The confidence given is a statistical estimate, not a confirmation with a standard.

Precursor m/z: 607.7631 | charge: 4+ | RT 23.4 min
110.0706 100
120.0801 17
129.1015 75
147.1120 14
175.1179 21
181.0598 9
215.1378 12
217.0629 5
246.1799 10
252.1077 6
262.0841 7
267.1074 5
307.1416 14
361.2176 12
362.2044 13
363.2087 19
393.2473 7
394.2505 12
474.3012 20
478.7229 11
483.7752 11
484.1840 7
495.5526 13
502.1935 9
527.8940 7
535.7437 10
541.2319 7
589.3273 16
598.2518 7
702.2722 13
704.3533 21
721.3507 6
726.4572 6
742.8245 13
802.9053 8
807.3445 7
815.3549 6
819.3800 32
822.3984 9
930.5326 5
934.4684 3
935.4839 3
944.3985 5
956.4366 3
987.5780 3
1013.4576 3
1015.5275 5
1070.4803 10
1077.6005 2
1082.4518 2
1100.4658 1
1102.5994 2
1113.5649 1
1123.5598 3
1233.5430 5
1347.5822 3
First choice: C[+39.9949]TKEEAIEHNYGGHDDDLSVR
Estimated probability: 70%
Fragment ions: 110.07 -> Imm-H; 175.12 -> y1; 217.06 -> a2; 252.11 -> int. HN; 267.11 -> int. EH; 361.22 -> y3; 474.30 -> y4; 478.72 -> y8++; 484.18 -> b4-H2O; 495.55 -> y13+++; 502.19 -> b4; 535.74 -> y10++; 541.23 -> b9++; 589.33 -> y5; 598.25 -> b10++; 702.27 -> b6; 704.35 -> y6; 742.82 -> y13++; 807.34 -> y14++; 815.35 -> b7; 819.38 -> y7; 944.40 -> b8; 956.44 -> y8; 1013.46 -> y9; 1070.48 -> y10; 1233.54 -> y11; 1347.58 -> y12

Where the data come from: Organism: Homo sapiens. Proteins were digested with trypsin. Precursor fragmentation: HCD.